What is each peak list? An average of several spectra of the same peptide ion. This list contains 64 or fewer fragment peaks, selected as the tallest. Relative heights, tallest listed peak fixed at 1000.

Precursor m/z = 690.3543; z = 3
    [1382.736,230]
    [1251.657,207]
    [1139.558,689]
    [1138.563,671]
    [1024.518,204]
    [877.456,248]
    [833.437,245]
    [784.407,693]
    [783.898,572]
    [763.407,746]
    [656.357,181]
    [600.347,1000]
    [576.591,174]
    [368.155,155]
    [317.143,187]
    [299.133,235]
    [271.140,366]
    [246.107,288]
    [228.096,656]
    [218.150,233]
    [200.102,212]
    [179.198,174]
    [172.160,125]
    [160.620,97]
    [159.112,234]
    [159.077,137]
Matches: {"SGTASVVCLLNNFYPREAK": "secure"}
Assignments:
    [1382.736,230] ?
    [1251.657,207] y10
    [1139.558,689] y9 isotope
    [1138.563,671] y9
    [1024.518,204] y8
    [877.456,248] ?
    [833.437,245] y14++
    [784.407,693] y13++ isotope
    [783.898,572] y13++
    [763.407,746] y6
    [656.357,181] ?
    [600.347,1000] y5
    [576.591,174] ?
    [368.155,155] ?
    [317.143,187] b4
    [299.133,235] b4-H2O
    [271.140,366] ?
    [246.107,288] b3
    [228.096,656] b3-H2O
    [218.150,233] y2
    [200.102,212] ?
    [179.198,174] ?
    [172.160,125] ?
    [160.620,97] ?
    [159.112,234] ?
    [159.077,137] internal GT

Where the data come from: How were the ions fragmented? By HCD.